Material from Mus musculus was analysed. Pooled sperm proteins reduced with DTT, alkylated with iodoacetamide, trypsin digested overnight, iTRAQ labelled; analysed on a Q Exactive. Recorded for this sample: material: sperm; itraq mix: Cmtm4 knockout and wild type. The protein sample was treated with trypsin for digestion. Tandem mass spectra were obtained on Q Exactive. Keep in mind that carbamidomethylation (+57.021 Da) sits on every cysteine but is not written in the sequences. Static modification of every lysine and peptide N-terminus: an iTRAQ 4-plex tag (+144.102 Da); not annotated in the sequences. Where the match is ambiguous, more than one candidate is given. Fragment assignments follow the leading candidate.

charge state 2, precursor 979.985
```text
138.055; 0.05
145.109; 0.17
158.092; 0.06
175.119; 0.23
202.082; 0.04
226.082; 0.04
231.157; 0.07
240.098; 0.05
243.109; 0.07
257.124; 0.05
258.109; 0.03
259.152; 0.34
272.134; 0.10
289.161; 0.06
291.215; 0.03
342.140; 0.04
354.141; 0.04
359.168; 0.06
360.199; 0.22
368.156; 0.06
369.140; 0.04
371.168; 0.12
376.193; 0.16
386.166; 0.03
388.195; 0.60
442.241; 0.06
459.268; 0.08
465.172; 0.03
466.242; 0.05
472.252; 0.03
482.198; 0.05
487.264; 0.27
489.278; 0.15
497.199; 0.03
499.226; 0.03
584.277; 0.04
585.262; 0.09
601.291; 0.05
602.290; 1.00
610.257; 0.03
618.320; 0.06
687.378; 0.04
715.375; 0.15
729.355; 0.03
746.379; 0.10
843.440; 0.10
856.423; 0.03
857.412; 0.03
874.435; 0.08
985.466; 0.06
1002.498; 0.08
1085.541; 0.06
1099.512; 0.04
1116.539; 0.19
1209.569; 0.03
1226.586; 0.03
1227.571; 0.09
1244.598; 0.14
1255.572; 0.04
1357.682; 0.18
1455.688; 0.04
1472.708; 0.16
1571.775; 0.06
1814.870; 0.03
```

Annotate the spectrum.
| m/z | ion |
|---|---|
| 145.109 | cleaved tag |
| 158.092 | y1-NH3 |
| 175.119 | y1 |
| 202.082 | SN internal |
| 231.157 | a1 |
| 240.098 | QE-H2O internal |
| 243.109 | QN internal |
| 257.124 | QQ internal |
| 258.109 | QE internal |
| 259.152 | b1 |
| 272.134 | y2-NH3 |
| 289.161 | y2 |
| 359.168 | y3-NH3 |
| 360.199 | a2 |
| 368.156 | QQE-H2O internal |
| 371.168 | b2-NH3 |
| 376.193 | y3 |
| 386.166 | QQE internal |
| 388.195 | b2 |
| 459.268 | a3 |
| 472.252 | y4-NH3 |
| 487.264 | b3 |
| 489.278 | y4 |
| 499.226 | QNQQ internal |
| 584.277 | b4-H2O |
| 585.262 | b4-NH3 |
| 601.291 | y5-NH3 |
| 602.290 | b4 |
| 618.320 | y5 |
| 687.378 | a5 |
| 715.375 | b5 |
| 729.355 | y6-NH3 |
| 746.379 | y6 |
| 843.440 | b6 |
| 856.423 | y7-H2O |
| 857.412 | y7-NH3 |
| 874.435 | y7 |
| 985.466 | y8-NH3 |
| 1002.498 | y8 |
| 1085.541 | b8 |
| 1099.512 | y9-NH3 |
| 1116.539 | y9 |
| 1226.586 | y10-H2O |
| 1227.571 | y10-NH3 |
| 1244.598 | y10 |
| 1357.682 | y11 |
| 1455.688 | y12-NH3 |
| 1472.708 | y12 |
| 1571.775 | y13 |

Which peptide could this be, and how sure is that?
NEVDIQNQQQEISNR (99%)

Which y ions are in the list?
y1, y2, y3, y4, y5, y6, y7, y8, y9, y10, y11, y12 and y13.